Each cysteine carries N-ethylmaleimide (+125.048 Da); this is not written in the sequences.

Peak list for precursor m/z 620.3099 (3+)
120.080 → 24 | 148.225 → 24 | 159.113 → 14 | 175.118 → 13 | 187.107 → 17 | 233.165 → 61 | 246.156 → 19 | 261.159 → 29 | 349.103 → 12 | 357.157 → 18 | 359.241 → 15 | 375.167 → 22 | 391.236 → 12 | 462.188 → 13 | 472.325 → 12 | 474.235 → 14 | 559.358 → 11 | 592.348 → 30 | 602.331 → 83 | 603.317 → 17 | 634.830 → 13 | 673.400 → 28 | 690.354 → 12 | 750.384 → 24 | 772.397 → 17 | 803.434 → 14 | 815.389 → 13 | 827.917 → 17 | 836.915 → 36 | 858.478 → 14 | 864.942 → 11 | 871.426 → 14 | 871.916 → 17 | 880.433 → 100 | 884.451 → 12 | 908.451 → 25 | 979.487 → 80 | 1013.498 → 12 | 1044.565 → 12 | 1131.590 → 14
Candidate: VSEFQHSWGQNSIIAR (very strong)
Modifications: none; Calculated monoisotopic mass: 1857.9122 Da; Intensity explained: 44%; Bonds covered: 13 of 15; Observed mass: 1857.908 Da; Order not fixed by the main ion series: F4-Q5, G9-Q10
Fragment annotation:
120.080	immonium F
159.113	a2
175.118	y1
187.107	b2
246.156	y2
359.241	y3
472.325	y4
559.358	y5
634.830	y11++
673.400	y6
690.354	y12-NH3++
772.397	y13++
827.917	y14-H2O++
836.915	y14++
858.478	y8
871.426	y15-H2O++
871.916	y15-NH3++
880.433	y15++
1044.565	y9
1131.590	y10

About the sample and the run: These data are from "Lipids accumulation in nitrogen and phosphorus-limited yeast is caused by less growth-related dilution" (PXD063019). Species in the dataset: Yarrowia lipolytica and Rhodotorula toruloides. The sample: strain: IFO0880; material: cells; method: label-free data-dependent acquisition, Orbitrap Fusion Lumos. The peptides come from proteins digested with trypsin. Fragmentation was done with HCD.